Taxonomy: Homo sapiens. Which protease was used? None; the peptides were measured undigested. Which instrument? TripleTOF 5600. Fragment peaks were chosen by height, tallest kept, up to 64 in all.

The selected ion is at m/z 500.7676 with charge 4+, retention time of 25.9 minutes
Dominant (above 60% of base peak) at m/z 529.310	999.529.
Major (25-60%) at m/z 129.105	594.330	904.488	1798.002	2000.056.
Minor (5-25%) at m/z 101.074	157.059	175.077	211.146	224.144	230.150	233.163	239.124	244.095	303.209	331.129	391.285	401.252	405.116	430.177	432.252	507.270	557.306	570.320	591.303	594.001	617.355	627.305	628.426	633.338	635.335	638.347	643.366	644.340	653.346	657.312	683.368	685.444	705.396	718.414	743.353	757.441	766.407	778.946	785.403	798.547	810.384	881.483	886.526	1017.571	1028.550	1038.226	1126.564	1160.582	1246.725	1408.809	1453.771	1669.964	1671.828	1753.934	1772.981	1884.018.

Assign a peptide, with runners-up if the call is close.
* SDQLFYTKIFLDPEKR (0.99)

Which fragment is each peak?
529.310 is y4, 2000.056 is prec, 904.488 is y7, 1798.002 is y14, 644.340 is y5, 1017.571 is y8, 705.396 is y11++, 432.252 is y3, 1246.725 is y10, 557.306 is y13+++, 331.129 is b3, 303.209 is y2, 1669.964 is y13, 638.347 is y15+++, 627.305 is y5-NH3

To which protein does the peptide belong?
Procollagen-lysine,2-oxoglutarate 5-dioxygenase 1 (PLOD1, Q02809), residues 178 to 193.

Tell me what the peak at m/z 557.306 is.
m/z 557.306 corresponds to y13+++, i.e. the last 13 residues (LFYTKIFLDPEKR), charge 3+.